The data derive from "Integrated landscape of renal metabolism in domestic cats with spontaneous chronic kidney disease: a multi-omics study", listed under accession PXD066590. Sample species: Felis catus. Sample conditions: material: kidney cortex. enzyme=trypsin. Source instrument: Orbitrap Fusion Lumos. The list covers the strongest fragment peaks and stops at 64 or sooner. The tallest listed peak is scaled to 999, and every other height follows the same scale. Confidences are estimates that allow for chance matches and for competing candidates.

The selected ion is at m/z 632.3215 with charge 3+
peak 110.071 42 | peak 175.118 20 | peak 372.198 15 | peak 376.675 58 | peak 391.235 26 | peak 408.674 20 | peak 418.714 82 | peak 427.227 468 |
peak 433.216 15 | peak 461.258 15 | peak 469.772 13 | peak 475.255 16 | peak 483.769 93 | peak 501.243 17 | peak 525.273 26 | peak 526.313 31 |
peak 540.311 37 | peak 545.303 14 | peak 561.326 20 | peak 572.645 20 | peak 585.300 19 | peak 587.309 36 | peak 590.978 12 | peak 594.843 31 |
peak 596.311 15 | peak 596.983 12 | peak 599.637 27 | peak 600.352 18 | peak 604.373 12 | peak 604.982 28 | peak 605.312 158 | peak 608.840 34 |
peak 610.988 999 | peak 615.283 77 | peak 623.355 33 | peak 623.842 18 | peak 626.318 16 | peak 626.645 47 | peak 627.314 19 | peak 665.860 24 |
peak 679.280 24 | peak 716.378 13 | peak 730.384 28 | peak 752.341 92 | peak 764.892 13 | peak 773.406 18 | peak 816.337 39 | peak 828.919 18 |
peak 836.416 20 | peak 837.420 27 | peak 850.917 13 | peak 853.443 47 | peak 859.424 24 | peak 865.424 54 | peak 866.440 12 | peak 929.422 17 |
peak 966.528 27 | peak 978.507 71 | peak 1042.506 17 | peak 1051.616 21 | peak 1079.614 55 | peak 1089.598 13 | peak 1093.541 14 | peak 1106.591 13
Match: [TMT6plex]-RTHNDIIHNENM[Oxidation]R, 99%
Error: -0.2 ppm
Intensity explained: 77%
Cleavages seen: 7 of 12
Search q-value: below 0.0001
Protein match: FERM domain-containing protein (EZR, A0ABI7YBG6)
Residues: 547-559
Species: Felis catus
Precursor neutral mass: 1893.943 Da
Ion assignments: y1 +R = 175.118, y5 = 679.280, y6 +H = 816.337, y6++ = 408.674, y7 +I = 929.422, y8 +I = 1042.506, b5 = 853.443, b5++ = 427.227, b6 +I = 966.528, b6++ = 483.769, b7 +I = 1079.614, b7++ = 540.311, b8++ +H = 608.840, b9++ +N = 665.860, b10++ +E = 730.384, y3-CH4SO = 372.198, y4-CH4SO = 501.243, y5-CH4SO = 615.283, y6-CH4SO = 752.341, y6-CH4SO++ = 376.675, y7-CH4SO = 865.424, y8-CH4SO = 978.507, y9-CH4SO = 1093.541, b5-NH3 = 836.416, b5-NH3++ = 418.714, b6-NH3++ = 475.255, a7 = 1051.616, parent-CH4SO+++ = 610.988, parent-H2O+++ = 626.318, parent-NH3+++ = 626.645, imm. H = 110.071